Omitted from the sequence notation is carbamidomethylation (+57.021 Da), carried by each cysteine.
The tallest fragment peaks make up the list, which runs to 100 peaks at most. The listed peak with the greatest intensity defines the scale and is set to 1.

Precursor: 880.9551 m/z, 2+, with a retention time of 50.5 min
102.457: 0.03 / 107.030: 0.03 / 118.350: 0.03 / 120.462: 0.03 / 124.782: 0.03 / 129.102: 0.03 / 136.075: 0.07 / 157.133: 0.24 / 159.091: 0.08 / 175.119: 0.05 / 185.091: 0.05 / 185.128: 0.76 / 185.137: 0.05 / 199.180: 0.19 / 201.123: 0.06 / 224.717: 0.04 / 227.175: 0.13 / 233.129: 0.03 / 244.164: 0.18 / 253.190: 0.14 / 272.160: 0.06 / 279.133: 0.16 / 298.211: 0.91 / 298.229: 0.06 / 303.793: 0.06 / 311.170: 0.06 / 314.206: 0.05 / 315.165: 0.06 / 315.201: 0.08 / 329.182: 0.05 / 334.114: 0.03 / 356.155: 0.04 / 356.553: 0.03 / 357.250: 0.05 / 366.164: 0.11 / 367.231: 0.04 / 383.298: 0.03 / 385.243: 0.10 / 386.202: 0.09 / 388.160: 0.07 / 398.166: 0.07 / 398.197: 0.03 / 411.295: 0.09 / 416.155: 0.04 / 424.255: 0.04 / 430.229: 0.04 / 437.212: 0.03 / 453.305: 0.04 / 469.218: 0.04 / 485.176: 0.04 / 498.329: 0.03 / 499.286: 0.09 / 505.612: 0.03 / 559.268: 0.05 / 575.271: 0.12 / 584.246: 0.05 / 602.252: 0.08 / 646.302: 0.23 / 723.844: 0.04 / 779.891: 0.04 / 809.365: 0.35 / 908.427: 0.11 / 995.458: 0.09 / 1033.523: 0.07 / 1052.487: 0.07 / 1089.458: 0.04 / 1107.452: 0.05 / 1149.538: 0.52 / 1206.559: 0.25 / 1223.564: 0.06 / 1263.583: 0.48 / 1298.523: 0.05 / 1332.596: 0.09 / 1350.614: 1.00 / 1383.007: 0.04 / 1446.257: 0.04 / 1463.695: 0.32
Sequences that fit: not identified
Precursor neutral mass: 1759.896 Da

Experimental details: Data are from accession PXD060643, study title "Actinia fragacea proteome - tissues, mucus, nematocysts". Sample species: Actinia fragacea. The sample: material: nematocysts; extract: SDT buffer protein extract, trypsin digest. The peptides come from proteins digested with trypsin. MS instrument: Q Exactive HF.